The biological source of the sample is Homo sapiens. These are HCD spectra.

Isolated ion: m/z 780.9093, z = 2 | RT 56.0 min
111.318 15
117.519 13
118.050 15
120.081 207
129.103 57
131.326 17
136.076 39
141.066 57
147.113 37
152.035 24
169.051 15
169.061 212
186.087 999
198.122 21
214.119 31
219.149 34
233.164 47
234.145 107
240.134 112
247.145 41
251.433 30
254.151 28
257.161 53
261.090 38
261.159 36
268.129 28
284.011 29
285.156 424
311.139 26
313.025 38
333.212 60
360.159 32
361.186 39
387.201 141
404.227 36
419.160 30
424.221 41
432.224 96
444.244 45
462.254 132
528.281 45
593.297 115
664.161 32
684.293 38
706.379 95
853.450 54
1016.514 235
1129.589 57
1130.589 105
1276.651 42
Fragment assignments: imm F 120.081, y_1-H2O 129.103, imm Y 136.076, y_1 147.113, b_2-NH3 169.061, b_2 186.087, internal NV 214.119, internal VF-CO 219.149, internal FI-CO 233.164, y_2 234.145, internal VF 247.145, a_3 257.161, internal ME 261.090, internal FI 261.159, b_3-NH3 268.129, b_3 285.156, internal YF 311.139, y_3 333.212, internal MEV 360.159, internal NVF 361.186, a_4 404.227, internal FIY 424.221, b_4 432.224, y_4-H2O 444.244, y_4 462.254, b_5-NH3 528.281, y_5 593.297, y_6 706.379, y_7 853.450, y_8 1016.514, y_9 1129.589, y_10 1276.651
Call: ANVFIYFIMEVSK (very high)
Mods: none
Formula: C75H113N15O19S
Monoisotopic mass: 1559.8058 Da
Precursor mass error: -1.1 ppm
Bonds covered: 11 of 12
From protein: N-acetyllactosaminide beta-1,3-N-acetylglucosaminyltransferase 2 (B3GNT2, Q9NY97)
Residues: 17-29
Protein's organism: Homo sapiens
Neutral mass: 1559.804 Da
Residues the ladder does not order: A1-N2